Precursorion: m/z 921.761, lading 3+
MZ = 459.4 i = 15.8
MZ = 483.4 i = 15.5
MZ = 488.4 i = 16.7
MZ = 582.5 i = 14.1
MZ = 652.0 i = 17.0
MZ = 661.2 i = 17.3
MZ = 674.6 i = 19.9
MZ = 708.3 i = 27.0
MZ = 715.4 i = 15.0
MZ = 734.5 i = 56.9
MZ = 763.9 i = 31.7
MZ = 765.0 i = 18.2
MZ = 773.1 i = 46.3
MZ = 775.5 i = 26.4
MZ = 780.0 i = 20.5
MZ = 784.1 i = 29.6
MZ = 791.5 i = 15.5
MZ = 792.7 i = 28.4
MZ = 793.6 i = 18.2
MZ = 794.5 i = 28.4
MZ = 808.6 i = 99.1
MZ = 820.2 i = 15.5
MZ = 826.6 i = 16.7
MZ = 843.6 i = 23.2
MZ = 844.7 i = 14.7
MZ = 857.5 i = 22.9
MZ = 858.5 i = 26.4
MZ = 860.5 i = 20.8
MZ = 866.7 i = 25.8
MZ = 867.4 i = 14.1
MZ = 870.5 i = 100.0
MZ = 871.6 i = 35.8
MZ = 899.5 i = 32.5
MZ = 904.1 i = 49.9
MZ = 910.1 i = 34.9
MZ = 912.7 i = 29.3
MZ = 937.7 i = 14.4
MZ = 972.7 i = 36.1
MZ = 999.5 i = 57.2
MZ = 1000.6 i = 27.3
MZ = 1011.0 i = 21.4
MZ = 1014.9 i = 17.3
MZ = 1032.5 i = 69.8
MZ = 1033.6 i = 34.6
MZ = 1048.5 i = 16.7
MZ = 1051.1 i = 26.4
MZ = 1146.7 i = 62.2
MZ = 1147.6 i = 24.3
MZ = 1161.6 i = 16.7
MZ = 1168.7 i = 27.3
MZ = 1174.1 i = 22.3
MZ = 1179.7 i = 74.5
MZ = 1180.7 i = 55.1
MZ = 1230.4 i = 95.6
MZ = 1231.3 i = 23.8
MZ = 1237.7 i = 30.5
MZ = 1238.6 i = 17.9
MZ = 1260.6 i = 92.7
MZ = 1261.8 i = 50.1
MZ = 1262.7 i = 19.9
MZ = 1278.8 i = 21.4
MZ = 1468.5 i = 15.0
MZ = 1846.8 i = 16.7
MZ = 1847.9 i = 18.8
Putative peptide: SELANM[+15.9949]ESNSGTTFVFDPSSLDIGTK
Confidence in the match: highly likely, 90%
Formula: C117H183N29O46S | Share of listed intensity explained: 35% | Bond coverage: 8 of 25 | Neutral mass: 2762.261 Da
Annotated peaks: b_23^2 1230.4, y_11 1179.7, y_10 1032.5, b_14-H2O^2 734.5, y_11 iso1 1180.7, b_18^2 972.7, y_10 iso1 1033.6, y_14^2 763.9, b_12 1237.7, b_15-H2O^2 784.1, b_16^2 866.7, b_16-H2O^2 857.5, y_12 1278.8, b_8-H2O 860.5, b_17 iso1 1847.9, b_12 iso1 1238.6, y_11-H2O 1161.6, b_17 1846.8, y_9^2 459.4, b_7 791.5, y_7-H2O 715.4

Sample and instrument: Species in the dataset: Bathymodiolus thermophilus and Bathymodiolus azoricus. Sample conditions: material: gill tissue. enzyme=trypsin. Fragments were measured at unit resolution, so match them within 0.5 m/z.